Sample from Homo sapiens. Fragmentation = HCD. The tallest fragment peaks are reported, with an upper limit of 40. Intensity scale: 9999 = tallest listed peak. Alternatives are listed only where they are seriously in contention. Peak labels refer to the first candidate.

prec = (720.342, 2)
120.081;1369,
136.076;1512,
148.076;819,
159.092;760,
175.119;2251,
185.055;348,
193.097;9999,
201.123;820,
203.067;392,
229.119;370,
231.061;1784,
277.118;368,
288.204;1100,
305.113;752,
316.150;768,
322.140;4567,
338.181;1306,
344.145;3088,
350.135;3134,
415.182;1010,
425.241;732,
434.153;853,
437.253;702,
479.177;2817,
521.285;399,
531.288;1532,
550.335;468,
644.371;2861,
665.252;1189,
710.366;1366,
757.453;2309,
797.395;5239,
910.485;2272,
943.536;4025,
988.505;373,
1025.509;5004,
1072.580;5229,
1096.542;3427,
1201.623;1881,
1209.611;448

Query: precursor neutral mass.
With 1.00728 as the proton mass, (m/z − 1.00728) × 2 = 1438.669 Da.

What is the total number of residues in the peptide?
Length: 12 residues.

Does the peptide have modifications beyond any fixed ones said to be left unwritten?
Yes. On the peptide: carbamidomethylation on C8.

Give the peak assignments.
175.119 = y1 +R; 338.181 = y2 +Y; 437.253 = y3 +V; 550.335 = y4 +L; 710.366 = y5 +C(cam); 797.395 = y6 +S; 910.485 = y7 +L; 1025.509 = y8 +D; 1096.542 = y9 +A; 231.061 = b2 +DD; 344.145 = b3 +L; 415.182 = b4 +A; 203.067 = a2; 316.150 = a3; 136.076 = immonium Y

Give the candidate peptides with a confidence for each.
1. DDLADLSC(cam)LVYR, good

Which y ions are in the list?
y1, y2, y3, y4, y5, y6, y7, y8 and y9.